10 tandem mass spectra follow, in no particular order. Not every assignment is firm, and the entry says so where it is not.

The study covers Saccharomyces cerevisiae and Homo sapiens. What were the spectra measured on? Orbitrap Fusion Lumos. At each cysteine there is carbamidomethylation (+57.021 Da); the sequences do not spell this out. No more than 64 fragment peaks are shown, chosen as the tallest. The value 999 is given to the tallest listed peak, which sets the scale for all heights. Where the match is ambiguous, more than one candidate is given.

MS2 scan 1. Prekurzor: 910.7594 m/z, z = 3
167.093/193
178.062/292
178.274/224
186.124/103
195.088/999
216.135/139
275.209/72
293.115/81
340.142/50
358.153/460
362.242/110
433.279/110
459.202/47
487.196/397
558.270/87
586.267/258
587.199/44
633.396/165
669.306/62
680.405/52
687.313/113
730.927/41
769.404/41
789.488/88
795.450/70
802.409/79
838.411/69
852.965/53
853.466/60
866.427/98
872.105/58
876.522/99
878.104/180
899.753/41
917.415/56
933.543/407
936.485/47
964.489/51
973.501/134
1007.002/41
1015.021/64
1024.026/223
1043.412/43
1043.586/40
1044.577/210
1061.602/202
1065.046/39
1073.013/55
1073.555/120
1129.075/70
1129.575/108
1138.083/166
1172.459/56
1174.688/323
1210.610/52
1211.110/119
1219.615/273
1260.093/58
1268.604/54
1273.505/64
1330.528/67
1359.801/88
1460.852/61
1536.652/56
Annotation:
167.093 a2
186.124 int GK
195.088 b2
216.135 int SK
275.209 y2
293.115 int YE
340.142 b3-H2O
358.153 b3
362.242 y3
433.279 y4
459.202 a4
487.196 b4
558.270 a5
586.267 b5
633.396 y6
669.306 b6-H2O
680.405 y14 2+
687.313 b6
730.927 y15 2+
789.488 y8
795.450 y16 2+
852.965 y17 2+
853.466 y17 2+ isotope
876.522 y9
878.104 parent-H3PO4 3+
933.543 y10
973.501 y20-H3PO4 2+
1024.026 y21-H3PO4 2+
1043.412 b10-H3PO4
1043.586 y11-H2O
1044.577 y11-NH3
1061.602 y11
1073.013 y21 2+
1073.555 y22-H3PO4 2+
1138.083 y23-H3PO4 2+
1172.459 b11-H3PO4
1174.688 y12
1219.615 y24-H3PO4 2+
1260.093 y24-NH3 2+
1268.604 y24 2+
1273.505 b12-H3PO4
1330.528 b13-H3PO4
1359.801 y14
1460.852 y15
Call: GHYEVTGS(+79.97)DDETGKLQGSGVSLASKK
P(correct): 98%

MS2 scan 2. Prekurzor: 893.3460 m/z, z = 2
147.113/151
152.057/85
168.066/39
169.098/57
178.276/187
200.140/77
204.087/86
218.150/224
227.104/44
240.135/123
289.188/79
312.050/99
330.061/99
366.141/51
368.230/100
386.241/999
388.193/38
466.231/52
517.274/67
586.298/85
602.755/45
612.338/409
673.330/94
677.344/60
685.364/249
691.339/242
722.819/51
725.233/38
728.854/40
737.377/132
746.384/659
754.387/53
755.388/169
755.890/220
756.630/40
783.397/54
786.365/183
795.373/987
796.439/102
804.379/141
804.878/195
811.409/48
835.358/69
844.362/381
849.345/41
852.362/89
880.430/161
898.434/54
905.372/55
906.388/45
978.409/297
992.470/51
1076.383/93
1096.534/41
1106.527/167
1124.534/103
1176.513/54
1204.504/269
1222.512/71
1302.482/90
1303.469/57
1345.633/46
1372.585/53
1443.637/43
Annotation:
147.113 y1
169.098 b2-H2O
200.140 y2-H2O
218.150 y2
240.135 int PAA
289.188 y3
368.230 y4-H2O
386.241 y4
466.231 int PEPAA
517.274 b5
586.298 b6-H3PO4
612.338 y6
685.364 b7-H3PO4
844.362 parent-H3PO4 2+
852.362 b8-H3PO4
905.372 y9-H3PO4
906.388 y9-H3PO4 isotope
1076.383 b10-H3PO4
1302.482 b12-H3PO4
1303.469 b12-H3PO4 isotope
Call: VSSSRS(+79.97)VS(+79.97)GS(+79.97)PEPAAK
P(correct): 70%
Could also be: VS(+79.97)SSRSVS(+79.97)GS(+79.97)PEPAAK (20%); VSSS(+79.97)RSVS(+79.97)GS(+79.97)PEPAAK (5%); VSS(+79.97)SRSVS(+79.97)GS(+79.97)PEPAAK (5%)

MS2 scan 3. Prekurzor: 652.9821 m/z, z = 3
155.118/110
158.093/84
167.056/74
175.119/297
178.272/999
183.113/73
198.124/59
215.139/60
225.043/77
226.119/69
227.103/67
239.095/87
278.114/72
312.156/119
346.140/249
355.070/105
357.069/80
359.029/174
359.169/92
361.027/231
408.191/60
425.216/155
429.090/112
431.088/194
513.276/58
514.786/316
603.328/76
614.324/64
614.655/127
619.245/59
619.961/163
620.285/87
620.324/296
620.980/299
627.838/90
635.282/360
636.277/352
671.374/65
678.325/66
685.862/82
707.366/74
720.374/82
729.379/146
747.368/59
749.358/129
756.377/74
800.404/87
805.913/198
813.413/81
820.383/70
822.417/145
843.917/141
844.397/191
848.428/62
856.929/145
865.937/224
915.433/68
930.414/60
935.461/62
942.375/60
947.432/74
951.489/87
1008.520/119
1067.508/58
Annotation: none made
Call: no peptide assigned

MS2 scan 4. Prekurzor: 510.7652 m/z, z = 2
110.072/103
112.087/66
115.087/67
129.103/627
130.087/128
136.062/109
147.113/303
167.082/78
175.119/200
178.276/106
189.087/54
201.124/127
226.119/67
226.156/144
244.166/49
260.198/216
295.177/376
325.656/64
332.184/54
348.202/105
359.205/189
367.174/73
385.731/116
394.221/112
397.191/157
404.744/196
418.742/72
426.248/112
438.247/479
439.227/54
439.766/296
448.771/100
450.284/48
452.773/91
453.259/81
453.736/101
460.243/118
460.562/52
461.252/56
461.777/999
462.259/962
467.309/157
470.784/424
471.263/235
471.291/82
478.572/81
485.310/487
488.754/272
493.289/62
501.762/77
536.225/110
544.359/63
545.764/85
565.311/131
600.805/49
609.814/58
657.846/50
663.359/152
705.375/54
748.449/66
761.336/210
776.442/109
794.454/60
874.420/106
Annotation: none made
Call: unknown

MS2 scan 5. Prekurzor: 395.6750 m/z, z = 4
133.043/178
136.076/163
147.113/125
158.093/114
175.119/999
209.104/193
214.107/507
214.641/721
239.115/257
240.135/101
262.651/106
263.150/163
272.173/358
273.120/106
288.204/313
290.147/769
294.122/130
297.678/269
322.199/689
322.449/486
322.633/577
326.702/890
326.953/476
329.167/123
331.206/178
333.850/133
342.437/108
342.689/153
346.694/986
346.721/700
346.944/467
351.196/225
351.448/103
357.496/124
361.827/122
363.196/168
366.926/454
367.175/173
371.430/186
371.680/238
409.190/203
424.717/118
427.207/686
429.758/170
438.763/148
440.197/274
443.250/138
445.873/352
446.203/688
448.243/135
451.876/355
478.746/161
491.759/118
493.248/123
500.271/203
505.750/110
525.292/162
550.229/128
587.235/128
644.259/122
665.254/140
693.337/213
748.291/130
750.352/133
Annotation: none made
Call: not identified

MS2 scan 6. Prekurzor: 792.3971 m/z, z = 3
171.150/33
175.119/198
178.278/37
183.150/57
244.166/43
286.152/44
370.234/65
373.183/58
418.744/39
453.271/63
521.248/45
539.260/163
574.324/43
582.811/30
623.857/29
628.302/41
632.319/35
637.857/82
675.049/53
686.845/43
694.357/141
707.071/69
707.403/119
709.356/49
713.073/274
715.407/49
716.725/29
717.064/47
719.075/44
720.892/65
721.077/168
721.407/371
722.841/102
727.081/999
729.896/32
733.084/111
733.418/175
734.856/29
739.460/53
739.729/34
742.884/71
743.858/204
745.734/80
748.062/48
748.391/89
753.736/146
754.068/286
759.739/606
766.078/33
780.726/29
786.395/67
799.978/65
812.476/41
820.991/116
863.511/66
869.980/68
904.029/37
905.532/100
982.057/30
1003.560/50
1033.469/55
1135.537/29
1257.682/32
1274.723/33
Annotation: none made
Call: no peptide assigned

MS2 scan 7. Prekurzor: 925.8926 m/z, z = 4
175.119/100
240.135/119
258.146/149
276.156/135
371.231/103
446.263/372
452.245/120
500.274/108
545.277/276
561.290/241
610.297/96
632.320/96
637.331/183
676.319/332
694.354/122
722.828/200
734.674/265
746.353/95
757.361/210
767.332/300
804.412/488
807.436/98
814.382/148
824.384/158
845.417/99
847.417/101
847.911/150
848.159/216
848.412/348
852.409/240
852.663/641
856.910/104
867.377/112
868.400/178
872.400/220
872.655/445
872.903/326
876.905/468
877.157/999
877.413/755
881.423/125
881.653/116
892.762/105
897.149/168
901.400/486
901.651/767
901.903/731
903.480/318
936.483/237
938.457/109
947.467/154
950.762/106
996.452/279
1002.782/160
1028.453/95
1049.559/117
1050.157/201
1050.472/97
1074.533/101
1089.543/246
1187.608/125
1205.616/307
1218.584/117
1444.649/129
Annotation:
258.146 y2-H2O
276.156 y2
371.231 b3
446.263 y4
452.245 y8 2+
500.274 b4
545.277 y10 2+
561.290 y5
637.331 b5
676.319 y6
694.354 b6
757.361 y14-H3PO4 2+
804.412 y7
807.436 b7
814.382 y15-H3PO4 2+
847.417 b14 2+
847.911 b14 2+ isotope
901.400 parent-H3PO4 4+
901.651 parent-H3PO4 4+ isotope
901.903 parent-H3PO4 4+ 2nd isotope
903.480 y8
936.483 b8
996.452 b17-H3PO4 2+
1049.559 b9
1089.543 y10
1205.616 b11-H3PO4
1218.584 y11
Call: LKEEHGIELSS(+79.97)PRHS(+79.97)DNPS(+79.97)EEGEVKDDGLEK
P(correct): 60%
Could also be: LKEEHGIELS(+79.97)S(+79.97)PRHSDNPS(+79.97)EEGEVKDDGLEK (20%); LKEEHGIELS(+79.97)SPRHS(+79.97)DNPS(+79.97)EEGEVKDDGLEK (15%)

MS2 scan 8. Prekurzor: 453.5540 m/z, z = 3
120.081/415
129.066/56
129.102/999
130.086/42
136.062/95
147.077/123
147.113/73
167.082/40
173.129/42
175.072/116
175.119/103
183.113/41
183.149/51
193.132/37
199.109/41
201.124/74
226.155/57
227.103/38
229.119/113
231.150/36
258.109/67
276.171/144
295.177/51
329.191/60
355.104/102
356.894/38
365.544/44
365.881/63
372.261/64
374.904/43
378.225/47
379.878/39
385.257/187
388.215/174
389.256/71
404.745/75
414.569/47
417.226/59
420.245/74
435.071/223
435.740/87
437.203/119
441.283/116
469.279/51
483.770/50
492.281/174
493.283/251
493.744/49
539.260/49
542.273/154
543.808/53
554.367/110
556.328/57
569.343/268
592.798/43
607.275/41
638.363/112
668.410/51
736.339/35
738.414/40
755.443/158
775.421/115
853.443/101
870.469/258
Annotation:
147.077 a2
175.072 b2
175.119 y1
193.132 y3 2+
258.109 b3-H2O
276.171 y5-H2O 2+
385.257 y3
388.215 y7-H3PO4 2+
437.203 y7 2+
493.283 y9-H3PO4 2+
493.744 y8 2+
542.273 y9 2+
543.808 y10-H3PO4 2+
569.343 y5
592.798 y10 2+
638.363 y6-H3PO4
736.339 y6
775.421 y7-H3PO4
Call: SSTPLHS(+79.97)PSPIR
P(correct): 95%

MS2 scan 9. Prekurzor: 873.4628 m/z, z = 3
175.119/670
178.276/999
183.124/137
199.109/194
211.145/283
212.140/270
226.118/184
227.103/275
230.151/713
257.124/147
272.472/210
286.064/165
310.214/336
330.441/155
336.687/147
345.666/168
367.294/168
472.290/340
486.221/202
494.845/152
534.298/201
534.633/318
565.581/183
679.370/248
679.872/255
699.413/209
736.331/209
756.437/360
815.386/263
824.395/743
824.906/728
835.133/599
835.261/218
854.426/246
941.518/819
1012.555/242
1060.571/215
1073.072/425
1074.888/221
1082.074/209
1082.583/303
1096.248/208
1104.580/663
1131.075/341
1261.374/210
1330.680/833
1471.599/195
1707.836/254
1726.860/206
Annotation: none made
Call: no confident match

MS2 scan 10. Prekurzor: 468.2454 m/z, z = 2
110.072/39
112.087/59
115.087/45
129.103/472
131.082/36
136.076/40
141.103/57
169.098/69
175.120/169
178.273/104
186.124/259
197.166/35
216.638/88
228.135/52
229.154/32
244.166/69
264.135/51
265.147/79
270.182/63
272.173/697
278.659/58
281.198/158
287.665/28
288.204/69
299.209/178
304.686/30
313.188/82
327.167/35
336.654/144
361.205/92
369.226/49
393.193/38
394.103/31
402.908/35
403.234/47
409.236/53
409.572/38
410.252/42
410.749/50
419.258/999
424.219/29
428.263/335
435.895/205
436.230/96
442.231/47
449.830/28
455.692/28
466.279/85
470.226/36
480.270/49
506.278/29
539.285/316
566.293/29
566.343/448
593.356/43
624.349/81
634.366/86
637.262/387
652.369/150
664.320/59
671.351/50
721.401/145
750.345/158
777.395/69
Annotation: none made
Call: not identified